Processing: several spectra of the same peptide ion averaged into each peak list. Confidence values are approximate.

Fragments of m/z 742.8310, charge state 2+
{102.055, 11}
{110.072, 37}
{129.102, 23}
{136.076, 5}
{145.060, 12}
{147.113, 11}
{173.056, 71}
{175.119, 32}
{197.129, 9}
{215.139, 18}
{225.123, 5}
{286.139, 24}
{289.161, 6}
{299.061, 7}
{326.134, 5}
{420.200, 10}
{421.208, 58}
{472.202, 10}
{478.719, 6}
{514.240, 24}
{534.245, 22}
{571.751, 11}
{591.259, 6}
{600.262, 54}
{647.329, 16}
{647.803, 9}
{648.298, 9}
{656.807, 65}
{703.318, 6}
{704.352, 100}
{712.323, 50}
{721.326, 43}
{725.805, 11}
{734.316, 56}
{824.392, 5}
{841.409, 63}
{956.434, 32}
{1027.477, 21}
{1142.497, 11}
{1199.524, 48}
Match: [+43.0058]-EIGDADHGLNMNR
Estimated confidence: almost certain
Modified residues: carbamylation on the N-terminus | Chemical formula: C58H93N21O23S | Cleavages seen: 12 of 12 | Taxon: Escherichia coli | Order not shown by the fragments: none
Peak identities:
* 704.352 = y6
* 173.056 = b1
* 656.807 = y12++
* 841.409 = y7
* 421.208 = y7++
* 734.316 = prec-NH3++
* 600.262 = y11++
* 1199.524 = y11
* 110.072 = imm. H
* 175.119 = y1
* 956.434 = y8
* 514.240 = y9++
* 286.139 = b2
* 534.245 = y4
* 1027.477 = y9
* 647.329 = y5
* 145.060 = a1
* 102.055 = imm. E
* 571.751 = y10++
* 1142.497 = y10
* 420.200 = y3
* 648.298 = y12-NH3++
* 647.803 = y12-H2O++
* 478.719 = y8++
* 591.259 = y11-H2O++
* 289.161 = y2
* 824.392 = y7-NH3

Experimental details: Material from Escherichia coli was analysed. Fragmented using HCD.